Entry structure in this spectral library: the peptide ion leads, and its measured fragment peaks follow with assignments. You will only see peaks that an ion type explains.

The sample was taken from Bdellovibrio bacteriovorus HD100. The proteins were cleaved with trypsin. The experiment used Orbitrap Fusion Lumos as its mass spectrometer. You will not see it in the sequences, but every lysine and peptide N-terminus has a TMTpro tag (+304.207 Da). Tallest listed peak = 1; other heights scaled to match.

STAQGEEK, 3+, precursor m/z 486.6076
• 878.453=0.05 <b(6)>
• 766.424=0.26 <y(4)>
• 749.412=0.28 <b(5)>
• 748.414=0.06 <y(4)-H2O>
• 709.404=0.09 <y(3)>
• 692.388=0.21 <b(4)>
• 691.391=0.05 <y(3)-H2O>
• 664.394=0.09 <a(4)>
• 580.361=0.68 <y(2)>
• 564.330=0.87 <b(3)>
• 563.331=0.03 <y(2)-NH3>
• 562.351=0.25 <y(2)-H2O>
• 546.319=0.12 <b(3)-H2O>
• 536.334=0.19 <a(3)>
• 493.293=0.73 <b(2)>
• 475.283=0.45 <b(2)-H2O>
• 451.319=1.00 <y(1)>
• 392.246=0.21 <b(1)>
• 315.130=0.03 <int(QGE)>
• 305.214=0.18 <whole tag>
• 281.679=0.16 <y(2)-H2O 2+>
• 226.164=0.07 <y(1) 2+>
Confidence: 0.99

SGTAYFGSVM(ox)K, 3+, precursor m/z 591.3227
• 1057.525=0.18 <b(8)-H2O>
• 988.501=0.07 <b(7)>
• 931.485=0.12 <b(6)>
• 924.544=0.06 <y(6)-CH4SO>
• 903.483=0.04 <a(6)>
• 841.475=0.11 <y(5)>
• 784.414=0.93 <b(5)>
• 777.479=0.10 <y(5)-CH4SO>
• 756.419=0.13 <a(5)>
• 697.422=0.08 <y(3)>
• 633.423=0.09 <y(3)-CH4SO>
• 621.352=1.00 <b(4)>
• 603.341=0.06 <b(4)-H2O>
• 598.354=0.42 <y(2)>
• 593.358=0.11 <a(4)>
• 550.314=0.21 <b(3)>
• 534.358=0.49 <y(2)-CH4SO>
• 451.319=0.70 <y(1)>
• 449.268=0.05 <b(2)>
• 412.236=0.06 <y(5)-H2O 2+>
• 392.246=0.05 <b(1)>
• 305.213=0.20 <whole tag>
• 299.681=0.11 <y(2) 2+>
• 267.682=0.17 <y(2)-CH4SO 2+>
• 136.075=0.36 <immonium Y>
• 120.081=0.37 <immonium F>
Confidence: 0.99